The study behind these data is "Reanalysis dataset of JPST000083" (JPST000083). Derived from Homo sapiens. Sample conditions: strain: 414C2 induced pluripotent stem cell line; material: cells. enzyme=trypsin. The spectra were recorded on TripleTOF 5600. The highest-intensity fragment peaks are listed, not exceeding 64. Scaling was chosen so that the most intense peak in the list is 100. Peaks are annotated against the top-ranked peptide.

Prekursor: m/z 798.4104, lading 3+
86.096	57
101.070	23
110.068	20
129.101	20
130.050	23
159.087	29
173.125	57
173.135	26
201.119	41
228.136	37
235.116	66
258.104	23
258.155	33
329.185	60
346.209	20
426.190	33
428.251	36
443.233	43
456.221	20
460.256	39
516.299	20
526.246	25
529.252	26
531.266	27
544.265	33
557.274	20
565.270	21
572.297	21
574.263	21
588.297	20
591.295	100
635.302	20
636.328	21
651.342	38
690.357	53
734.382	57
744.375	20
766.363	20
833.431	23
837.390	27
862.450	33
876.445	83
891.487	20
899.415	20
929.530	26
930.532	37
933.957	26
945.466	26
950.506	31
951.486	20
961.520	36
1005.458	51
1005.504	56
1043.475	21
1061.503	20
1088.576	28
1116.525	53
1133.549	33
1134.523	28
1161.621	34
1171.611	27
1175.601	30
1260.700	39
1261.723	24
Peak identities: immonium L/I 86.096, immonium Q 101.070, immonium H 110.068, y1-H2O 129.101, a2 173.125, b3 329.185, y3 346.209, b4 428.251, y4-NH3 443.233, y4 460.256, y5-NH3 574.263, y5 591.295, y6 690.357, y7 876.445, y16++ 933.957, y9-NH3 1116.525, y9 1133.549, b11 1161.621, b12 1260.700
Candidate sequences:
1) TVQVVPHITDAVQEWVMNQAK [confident, 99%]
Mass error: -4.8 ppm
Cleavages seen: 10 of 20
Protein match: CTP synthase 2 (CTPS2, Q9NRF8)
Location: 110-130